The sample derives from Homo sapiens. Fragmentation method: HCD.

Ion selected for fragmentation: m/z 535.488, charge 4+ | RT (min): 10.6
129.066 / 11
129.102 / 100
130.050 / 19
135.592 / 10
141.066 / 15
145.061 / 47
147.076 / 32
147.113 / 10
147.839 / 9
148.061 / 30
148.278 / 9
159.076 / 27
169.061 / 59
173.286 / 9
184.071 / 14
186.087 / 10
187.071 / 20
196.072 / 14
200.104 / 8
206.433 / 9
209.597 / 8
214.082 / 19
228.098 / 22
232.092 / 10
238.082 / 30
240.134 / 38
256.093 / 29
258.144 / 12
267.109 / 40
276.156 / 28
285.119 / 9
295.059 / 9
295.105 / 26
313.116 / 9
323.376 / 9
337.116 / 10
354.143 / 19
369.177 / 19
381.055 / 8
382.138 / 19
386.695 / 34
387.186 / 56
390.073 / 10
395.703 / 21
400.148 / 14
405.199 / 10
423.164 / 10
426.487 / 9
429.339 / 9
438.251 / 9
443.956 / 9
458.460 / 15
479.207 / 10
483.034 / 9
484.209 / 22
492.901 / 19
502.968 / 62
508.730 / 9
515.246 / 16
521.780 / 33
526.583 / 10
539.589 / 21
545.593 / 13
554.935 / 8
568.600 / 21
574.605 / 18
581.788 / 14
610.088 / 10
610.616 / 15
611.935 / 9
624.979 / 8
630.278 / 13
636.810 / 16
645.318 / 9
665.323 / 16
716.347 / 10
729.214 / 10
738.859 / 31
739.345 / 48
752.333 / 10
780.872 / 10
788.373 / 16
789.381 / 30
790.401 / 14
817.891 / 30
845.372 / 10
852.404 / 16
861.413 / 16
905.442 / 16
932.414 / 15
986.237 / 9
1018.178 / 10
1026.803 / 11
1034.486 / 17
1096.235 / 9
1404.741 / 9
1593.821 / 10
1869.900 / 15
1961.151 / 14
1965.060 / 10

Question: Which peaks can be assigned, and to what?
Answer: 148.061 = y1 +Q(deam), 276.156 = y2 +K, 405.199 = y3 +E, 790.401 = y6 +QKE, 395.703 = y6(2+), 905.442 = y7 +D, 1034.486 = y8 +E, 581.788 = y9(2+) +K, 738.859 = y12(2+) +GEQ, 492.901 = y12(3+), 789.381 = y13(2+) +T, 526.583 = y13(3+), 817.891 = y14(2+) +G, 545.593 = y14(3+), 861.413 = y15(2+) +S, 574.605 = y15(3+), 187.071 = b2 +EG, 932.414 = b18(2+), 130.050 = y1-18, 258.144 = y2-18, 387.186 = y3-18, 645.318 = y5-17, 386.695 = y6-18(2+), 508.730 = y8-18(2+), 636.810 = y10-18(2+), 780.872 = y13-17(2+), 852.404 = y15-18(2+), 169.061 = b2-18, 256.093 = b3-18, 313.116 = b4-18, 400.148 = b5-18, 159.076 = a2, 214.082 = int(SGS-18), 232.092 = int(SGS), 515.246 = int(EQKE)

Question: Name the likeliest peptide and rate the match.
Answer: EGSGSSGTGEQKEDQKEEKQ(deam)
Confidence: 95%
Alternative assignments: EGSGSSGTGEQKEDQ(deam)KEEKQ, probability 5%

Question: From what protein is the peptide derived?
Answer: Stress-70 protein, mitochondrial (HSPA9, P38646), residues 660 to 679.

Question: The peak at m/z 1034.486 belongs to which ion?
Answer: The identity of the m/z 1034.486 peak is y8: the last 8 residues (EDQKEEKQ), charge 1+.